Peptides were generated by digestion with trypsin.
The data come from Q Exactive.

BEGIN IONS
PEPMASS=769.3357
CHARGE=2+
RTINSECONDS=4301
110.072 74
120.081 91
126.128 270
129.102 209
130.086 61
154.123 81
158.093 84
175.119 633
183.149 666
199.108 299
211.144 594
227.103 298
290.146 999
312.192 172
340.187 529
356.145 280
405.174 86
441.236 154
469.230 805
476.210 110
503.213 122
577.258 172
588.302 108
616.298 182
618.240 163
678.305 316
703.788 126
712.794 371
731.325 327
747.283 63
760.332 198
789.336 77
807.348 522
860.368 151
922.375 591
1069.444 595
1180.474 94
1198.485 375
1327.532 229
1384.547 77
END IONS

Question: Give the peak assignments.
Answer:
175.119  y1
290.146  y2
405.174  y3
476.210  y4
577.258  y5
678.305  y6
807.348  y7
712.794  y12++
731.325  b6
860.368  b7
158.093  y1-NH3
789.336  y7-H2O
703.788  y12-H2O++
760.332  prec-H2O++
503.213  EPFE internal
120.081  imm(F)

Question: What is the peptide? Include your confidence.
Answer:
  LN(+0.98)EPFEETTADDR | 95%

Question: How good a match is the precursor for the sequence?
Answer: The calculated value is m/z 769.3363, and the resulting error is -0.7 ppm.

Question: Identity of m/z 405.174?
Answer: The peak at m/z 405.174 comes from y3, that is, the last 3 residues (DDR), charge 1+.

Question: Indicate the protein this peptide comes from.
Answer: Cellular retinoic acid-binding protein 1 (A0A8C4HPY6), residues 142 to 154.